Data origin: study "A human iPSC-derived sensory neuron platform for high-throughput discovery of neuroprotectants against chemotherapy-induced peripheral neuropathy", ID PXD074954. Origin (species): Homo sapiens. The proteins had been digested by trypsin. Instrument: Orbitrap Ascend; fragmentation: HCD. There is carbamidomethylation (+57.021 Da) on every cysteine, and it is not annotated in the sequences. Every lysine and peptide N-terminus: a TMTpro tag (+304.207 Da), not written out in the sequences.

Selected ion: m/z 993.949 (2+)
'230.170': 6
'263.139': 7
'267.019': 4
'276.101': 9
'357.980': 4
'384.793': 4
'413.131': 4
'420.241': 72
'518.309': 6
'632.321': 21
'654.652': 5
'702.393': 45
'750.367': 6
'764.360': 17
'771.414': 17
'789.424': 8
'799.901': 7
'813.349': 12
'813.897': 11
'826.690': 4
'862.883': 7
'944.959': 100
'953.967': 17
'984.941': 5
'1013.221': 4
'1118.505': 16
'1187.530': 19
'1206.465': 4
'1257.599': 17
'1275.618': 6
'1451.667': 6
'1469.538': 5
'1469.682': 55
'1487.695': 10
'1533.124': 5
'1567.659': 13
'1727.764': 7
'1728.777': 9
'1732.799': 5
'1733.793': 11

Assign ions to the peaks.
263.139: y2; 518.309: y4; 702.393: y6; 1567.659: y13; 420.241: b1; 632.321: b3; 1118.505: b7; 813.349: b11²⁺; 862.883: b12²⁺; 771.414: y7-H3PO4; 1257.599: y11-H3PO4; 1469.682: y13-H3PO4; 1187.530: b8-H3PO4; 764.360: b11-H3PO4²⁺; 813.897: b12-H3PO4²⁺; 944.959: prec-H3PO4²⁺; 984.941: prec-H2O²⁺

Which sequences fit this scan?
DPDANWDS[Phospho]PSRVPF
Confidence: near certain

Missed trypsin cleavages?
n = 1; after R11.

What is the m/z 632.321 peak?
The peak at m/z 632.321 belongs to b3, i.e. the first 3 residues (DPD), charge 1+.

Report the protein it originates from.
AF4/FMR2 family member 4 (AFF4, Q9UHB7), residues 215 to 228.